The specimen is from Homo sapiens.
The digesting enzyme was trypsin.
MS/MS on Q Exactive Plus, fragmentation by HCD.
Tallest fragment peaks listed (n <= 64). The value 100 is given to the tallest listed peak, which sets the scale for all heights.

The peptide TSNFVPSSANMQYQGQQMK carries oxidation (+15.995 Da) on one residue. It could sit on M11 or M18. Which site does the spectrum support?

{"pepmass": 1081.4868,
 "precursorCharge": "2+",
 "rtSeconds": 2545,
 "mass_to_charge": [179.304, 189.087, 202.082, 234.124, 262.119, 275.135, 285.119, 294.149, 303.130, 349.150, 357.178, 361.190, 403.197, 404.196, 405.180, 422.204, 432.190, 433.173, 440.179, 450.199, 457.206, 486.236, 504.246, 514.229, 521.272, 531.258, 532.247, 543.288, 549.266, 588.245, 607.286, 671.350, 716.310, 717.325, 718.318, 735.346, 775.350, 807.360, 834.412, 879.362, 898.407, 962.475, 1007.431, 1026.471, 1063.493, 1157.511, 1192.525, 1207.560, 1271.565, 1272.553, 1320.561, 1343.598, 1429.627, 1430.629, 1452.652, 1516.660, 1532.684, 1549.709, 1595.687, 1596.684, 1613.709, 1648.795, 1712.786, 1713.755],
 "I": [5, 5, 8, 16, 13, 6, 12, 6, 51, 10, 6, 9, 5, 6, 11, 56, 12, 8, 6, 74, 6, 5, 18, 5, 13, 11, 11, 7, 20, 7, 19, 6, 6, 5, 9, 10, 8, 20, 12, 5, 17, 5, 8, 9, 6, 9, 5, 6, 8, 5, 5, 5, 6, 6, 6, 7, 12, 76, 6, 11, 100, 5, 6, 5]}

The modification is placed on M18, which gives TSNFVPSSANMQYQGQQM[Oxidation]K. Checked against y3 at 422.204, y5 at 607.286 and y7 at 898.407: M18 fits, no fit for M11.

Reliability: 0.99
Annotation: b2 at 189.087; int. SN at 202.082; int. NF-CO at 234.124; int. NF at 262.119; a3 at 275.135; b3-H2O at 285.119; y2 at 294.149; b3 at 303.130; int. SNF at 349.150; int. NFV at 361.190; y3-H2O at 404.196; y3-NH3 at 405.180; y3 at 422.204; b4-H2O at 432.190; b4-NH3 at 433.173; b4 at 450.199; int. PSSAN at 457.206; a5 at 521.272; b5-H2O at 531.258; b5-NH3 at 532.247; y5-CH4SO at 543.288; b5 at 549.266; int. PSSANM at 588.245; y5 at 607.286; y6-CH4SO at 671.350; y6-NH3 at 718.318; y6 at 735.346; y14^2 at 807.360; y7-CH4SO at 834.412; y7 at 898.407; y8-CH4SO at 962.475; y8 at 1026.471; y9 at 1157.511; y10-CH4SO at 1207.560; y10 at 1271.565; y12 at 1429.627; y12+i at 1430.629; y13-CH4SO at 1452.652; y13 at 1516.660; y14-CH4SO at 1549.709; b15-NH3 at 1595.687; y14-NH3 at 1596.684; y14 at 1613.709; y15 at 1712.786